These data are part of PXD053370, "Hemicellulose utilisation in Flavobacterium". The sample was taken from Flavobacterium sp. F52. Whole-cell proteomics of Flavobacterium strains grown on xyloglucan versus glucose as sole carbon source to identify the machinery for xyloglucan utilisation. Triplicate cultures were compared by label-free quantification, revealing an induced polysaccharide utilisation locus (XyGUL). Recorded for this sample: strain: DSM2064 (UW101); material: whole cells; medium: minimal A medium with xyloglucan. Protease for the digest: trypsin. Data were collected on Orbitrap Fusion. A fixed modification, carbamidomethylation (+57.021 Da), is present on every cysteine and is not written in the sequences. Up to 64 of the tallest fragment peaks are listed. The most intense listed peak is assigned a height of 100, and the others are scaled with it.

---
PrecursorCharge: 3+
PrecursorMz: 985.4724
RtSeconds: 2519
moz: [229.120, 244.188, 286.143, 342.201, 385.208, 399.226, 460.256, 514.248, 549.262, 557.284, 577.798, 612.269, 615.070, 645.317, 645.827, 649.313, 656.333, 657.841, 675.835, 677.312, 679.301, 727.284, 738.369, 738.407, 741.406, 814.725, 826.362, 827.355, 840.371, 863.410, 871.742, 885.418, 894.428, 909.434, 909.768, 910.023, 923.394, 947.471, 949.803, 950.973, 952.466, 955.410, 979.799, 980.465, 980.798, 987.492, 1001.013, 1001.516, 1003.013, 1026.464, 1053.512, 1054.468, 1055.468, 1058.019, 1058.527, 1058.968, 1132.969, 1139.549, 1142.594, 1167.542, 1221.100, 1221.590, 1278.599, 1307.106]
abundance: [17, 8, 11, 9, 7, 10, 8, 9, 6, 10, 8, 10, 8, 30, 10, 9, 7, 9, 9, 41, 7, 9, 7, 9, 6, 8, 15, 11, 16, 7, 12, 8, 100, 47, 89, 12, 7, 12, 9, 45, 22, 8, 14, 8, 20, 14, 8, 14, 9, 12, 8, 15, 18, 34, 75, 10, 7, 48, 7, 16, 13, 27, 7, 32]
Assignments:
y5 557.28
y7 +IA 741.41
y12²⁺ 656.33
y16²⁺ 894.43
y17²⁺ +L 950.97
y19²⁺ +DV 1058.02
y20²⁺ +Y 1139.55
y21²⁺ +Y 1221.10
y22²⁺ +D 1278.60
y23²⁺ +G 1307.11
y23³⁺ 871.74
y24³⁺ +L 909.43
b2 +DI 229.12
b3 +L 342.20
b4 +G 399.23
b5 +D 514.25
b6 +Y 677.31
b7 +Y 840.37
b8 +D 955.41
b9 +V 1054.47
b10 +L 1167.54
y16-H2O²⁺ 885.42
a6 649.31
precursor-NH3³⁺ 979.80
internal QFIA 460.26
y24³⁺ isotope 909.77
b9 isotope 1055.47
y19²⁺ isotope 1058.53
First choice: DILGDYYDVLPTDYGTHQFIAPTDPK
Conf.: 90%
Theoretical neutral mass: 2953.4022 Da
Error: -2.3 ppm
Cleavages seen: 12 of 25
Neutral mass: 2953.395 Da
Order not fixed by the main ion series: D1-I2, P11-Y14, G15-F19, I20-A21, P22-K26